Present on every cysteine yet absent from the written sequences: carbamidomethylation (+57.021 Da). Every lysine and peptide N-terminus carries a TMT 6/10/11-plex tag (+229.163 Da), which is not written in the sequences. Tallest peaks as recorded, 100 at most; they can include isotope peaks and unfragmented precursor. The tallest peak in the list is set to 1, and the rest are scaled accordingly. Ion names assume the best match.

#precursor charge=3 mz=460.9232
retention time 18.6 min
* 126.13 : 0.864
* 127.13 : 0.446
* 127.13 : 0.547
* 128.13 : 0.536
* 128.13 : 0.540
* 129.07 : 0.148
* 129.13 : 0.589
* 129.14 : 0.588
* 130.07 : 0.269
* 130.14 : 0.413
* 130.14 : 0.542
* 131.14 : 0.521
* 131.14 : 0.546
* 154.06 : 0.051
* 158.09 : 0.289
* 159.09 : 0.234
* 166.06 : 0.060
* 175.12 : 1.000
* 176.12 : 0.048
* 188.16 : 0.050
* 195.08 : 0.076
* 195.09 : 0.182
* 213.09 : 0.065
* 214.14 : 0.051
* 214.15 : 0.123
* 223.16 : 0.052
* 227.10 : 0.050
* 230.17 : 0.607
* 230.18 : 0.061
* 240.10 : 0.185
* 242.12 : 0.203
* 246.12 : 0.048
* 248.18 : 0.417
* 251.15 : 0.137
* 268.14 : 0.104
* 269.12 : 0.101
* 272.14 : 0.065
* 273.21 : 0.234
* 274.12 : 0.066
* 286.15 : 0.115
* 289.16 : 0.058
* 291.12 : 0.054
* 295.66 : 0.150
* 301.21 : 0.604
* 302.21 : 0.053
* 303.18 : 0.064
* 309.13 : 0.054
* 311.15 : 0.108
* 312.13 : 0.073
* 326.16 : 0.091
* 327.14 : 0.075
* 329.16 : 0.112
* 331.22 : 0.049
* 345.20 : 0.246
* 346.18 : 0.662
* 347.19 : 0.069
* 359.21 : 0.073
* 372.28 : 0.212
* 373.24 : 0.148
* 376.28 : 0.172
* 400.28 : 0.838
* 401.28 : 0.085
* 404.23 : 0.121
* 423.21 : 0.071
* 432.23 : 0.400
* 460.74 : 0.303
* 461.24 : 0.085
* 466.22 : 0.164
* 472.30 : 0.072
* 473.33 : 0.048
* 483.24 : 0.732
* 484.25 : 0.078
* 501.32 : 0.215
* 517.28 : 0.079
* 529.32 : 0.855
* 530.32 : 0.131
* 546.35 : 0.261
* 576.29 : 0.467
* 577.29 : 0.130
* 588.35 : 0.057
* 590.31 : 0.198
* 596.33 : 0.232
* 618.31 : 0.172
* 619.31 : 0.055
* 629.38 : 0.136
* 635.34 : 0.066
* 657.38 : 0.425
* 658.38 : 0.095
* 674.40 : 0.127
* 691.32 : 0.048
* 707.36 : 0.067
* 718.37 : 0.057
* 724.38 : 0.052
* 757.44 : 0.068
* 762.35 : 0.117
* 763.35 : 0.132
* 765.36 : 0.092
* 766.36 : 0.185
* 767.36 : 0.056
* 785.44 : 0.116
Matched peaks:
| m/z | ion |
|---|---|
| 126.13 | tag reporter |
| 127.13 | tag reporter |
| 127.13 | tag reporter |
| 128.13 | tag reporter |
| 128.13 | tag reporter |
| 129.13 | tag reporter |
| 129.14 | tag reporter |
| 130.14 | tag reporter |
| 130.14 | tag reporter |
| 131.14 | tag reporter |
| 131.14 | tag reporter |
| 158.09 | y1-NH3 |
| 175.12 | y1 |
| 176.12 | y1+i |
| 195.09 | internal HG |
| 223.16 | internal LH-CO |
| 230.17 | cleaved tag |
| 242.12 | y4²⁺ |
| 251.15 | internal LH |
| 272.14 | y2-NH3 |
| 273.21 | a1 |
| 289.16 | y2 |
| 301.21 | b1 |
| 302.21 | b1+i |
| 309.13 | internal HGN |
| 329.16 | y3-NH3 |
| 346.18 | y3 |
| 347.19 | y3+i |
| 372.28 | a2 |
| 400.28 | b2 |
| 401.28 | b2+i |
| 466.22 | y4-NH3 |
| 483.24 | y4 |
| 484.25 | y4+i |
| 501.32 | a3 |
| 529.32 | b3 |
| 530.32 | b3+i |
| 596.33 | y5 |
| 629.38 | a4 |
| 657.38 | b4 |
| 658.38 | b4+i |
| 707.36 | y6-NH3 |
| 724.38 | y6 |
| 757.44 | a5 |
| 785.44 | b5 |
Sequence: AVEQQLHGNR
Match confidence: high
Modifications: only the fixed ones
Chemical formula: C55[13C]4H98N19[15N]O18
Cleavages seen: 9 of 9
Protein match: Protein mono-ADP-ribosyltransferase PARP4 (Parp4, E9PYK3)
Order not shown by the fragments: none

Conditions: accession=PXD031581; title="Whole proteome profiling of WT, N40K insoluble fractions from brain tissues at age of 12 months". The sample was prepared from Mus musculus. Sample conditions: run type: fraction series; material: hippocampus; time: 12 months of age; extract: RIPA-insoluble fraction (8 M urea, 2% SDS); tmt mix: wild type and N40K transgenic; fraction: 30. Digested with trypsin. Mass spectrometer: Q Exactive HF. Fragmentation method: HCD.